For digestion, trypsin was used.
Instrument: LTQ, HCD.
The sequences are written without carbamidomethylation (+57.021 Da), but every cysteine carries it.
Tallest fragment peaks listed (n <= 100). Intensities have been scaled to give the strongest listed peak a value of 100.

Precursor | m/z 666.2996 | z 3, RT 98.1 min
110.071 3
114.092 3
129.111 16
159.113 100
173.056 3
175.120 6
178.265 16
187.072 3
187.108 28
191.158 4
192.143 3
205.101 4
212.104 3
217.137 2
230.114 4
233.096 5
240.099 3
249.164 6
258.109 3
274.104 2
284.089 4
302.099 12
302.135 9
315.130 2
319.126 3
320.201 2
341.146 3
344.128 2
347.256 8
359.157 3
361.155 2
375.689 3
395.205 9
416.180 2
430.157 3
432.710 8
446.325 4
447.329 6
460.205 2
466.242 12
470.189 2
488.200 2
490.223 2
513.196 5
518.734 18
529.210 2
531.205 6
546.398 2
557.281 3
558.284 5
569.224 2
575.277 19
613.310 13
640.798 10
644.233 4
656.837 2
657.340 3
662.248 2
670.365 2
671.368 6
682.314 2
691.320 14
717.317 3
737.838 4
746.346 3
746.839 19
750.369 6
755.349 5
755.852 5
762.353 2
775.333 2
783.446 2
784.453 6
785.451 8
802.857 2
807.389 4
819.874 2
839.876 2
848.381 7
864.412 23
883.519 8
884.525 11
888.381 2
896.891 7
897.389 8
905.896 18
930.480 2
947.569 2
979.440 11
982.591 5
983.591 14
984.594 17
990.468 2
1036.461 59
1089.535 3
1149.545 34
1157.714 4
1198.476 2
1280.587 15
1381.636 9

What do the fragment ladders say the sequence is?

At charge 3+, a precursor m/z of 666.2996 gives a neutral mass of 1995.877 Da.

y ladder as read from the C-terminus, with water plus a proton (19.018) as the base:
y1 175.120: +156.102 = R
y3 395.205: +220.085 = tentatively G + Y, order unknown
y4 466.242: +71.037 = A
y5 613.310: +147.068 = F
y6 750.369: +137.059 = H
y7 807.389: +57.020 = G
y8 864.412: +57.023 = G
y9 979.440: +115.028 = D
y10 1036.461: +57.021 = G
y11 1149.545: +113.084 = L/I
y12 1280.587: +131.042 = M
y13 1381.636: +101.049 = T
Delta (MH+ - last y): 615.25 = a stretch of undetermined residues

Reading the b ions from the N-terminus, with a proton (1.007) as the start:
b2 187.108: +186.101 = tentatively S + V, order unknown
b3 302.135: +115.027 = D
b4 359.157: +57.022 = G
b5 488.200: +129.043 = E

From b 488.200, y 1381.636 and the neutral mass: 128.06 = Q

Reading, N- to C-terminus: <gap 186.101>DGEQTMLGDGGHFA<gap 220.085>R (unresolved stretches are given as masses). Any L could be I.

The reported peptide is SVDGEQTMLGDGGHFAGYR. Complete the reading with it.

- SV: calculated 186.100, observed 186.101
- GY: calculated 220.085, observed 220.085
The peptide's calculated mass is 1995.874 Da.

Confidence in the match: 99%
Identified fragments: 159.11 -> a2; 1036.46 -> y10; 1149.55 -> y11; 187.11 -> b2; 864.41 -> y8; 575.28 -> y11++; 746.84 -> y14-NH3++; 905.90 -> y17++; 518.73 -> y10++; 1280.59 -> y12; 691.32 -> y13++; 613.31 -> y5; 466.24 -> y4; 302.10 -> internal DGE; 979.44 -> y9; 640.80 -> y12++; 1381.64 -> y13; 395.21 -> y3; 302.14 -> b3; 897.39 -> y17-NH3++; 432.71 -> y8++; 848.38 -> y16++; 896.89 -> y17-H2O++; 175.12 -> y1; 750.37 -> y6; 755.85 -> y14++ isotope; 755.35 -> y14++; 233.10 -> internal TM; 230.11 -> internal QT; 205.10 -> internal TM-CO; 284.09 -> internal DGE-H2O; 807.39 -> y7; 341.15 -> b4-H2O; 430.16 -> internal DGEQ; 375.69 -> y6++; 173.06 -> internal DG; 187.07 -> internal GE; 746.35 -> y14-H2O++; 258.11 -> internal EQ; 359.16 -> b4; 110.07 -> Imm-H; 212.10 -> internal QT-H2O; 240.10 -> internal EQ-H2O; 839.88 -> y16-NH3++; 819.87 -> y15++; 682.31 -> y13-H2O++; 488.20 -> b5; 490.22 -> y9++; 361.16 -> internal QTM; 315.13 -> internal GEQ; 470.19 -> b5-H2O; 416.18 -> internal GEQT; 460.21 -> a5